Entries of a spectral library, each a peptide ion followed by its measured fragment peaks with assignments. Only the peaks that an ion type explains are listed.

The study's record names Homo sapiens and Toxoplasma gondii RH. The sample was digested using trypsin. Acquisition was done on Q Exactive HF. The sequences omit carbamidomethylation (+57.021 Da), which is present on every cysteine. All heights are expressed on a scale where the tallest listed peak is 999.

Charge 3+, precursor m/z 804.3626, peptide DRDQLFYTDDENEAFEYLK
600.313	182	a5
628.307	447	b5
699.373	238	y5
747.380	401	a6
770.407	294	y6
775.376	999	b6
899.455	218	y7
910.441	271	a7
938.437	495	b7
1013.498	342	y8
1039.485	143	b8
1142.551	187	y9
1154.521	170	b9
1269.535	296	b10
1372.588	219	y11
How sure: very strong, 99%

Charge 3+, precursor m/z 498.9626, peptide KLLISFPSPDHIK
120.081	350	imm F
129.103	150	y1-H2O
147.113	121	y1
350.146	149	PDH internal
397.259	127	y3
534.231	166	PSPDH internal
537.374	122	b5-H2O
555.387	199	b5
609.336	999	y5
647.320	127	PSPDHI internal
674.460	136	a6
696.371	516	y6
702.453	451	b6
793.423	751	y7
How sure: very strong, 99%

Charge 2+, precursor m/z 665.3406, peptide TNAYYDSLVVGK
136.076	62	imm Y
204.135	94	y2
216.098	296	b2
287.136	214	b3
303.203	189	y3
316.150	55	DSL internal
366.131	48	YDS internal
402.272	157	y4
415.220	123	DSLV internal
479.215	85	YDSL internal
602.391	191	y6
717.413	336	y7
880.470	999	y8
1043.537	423	y9
How sure: very strong, 99%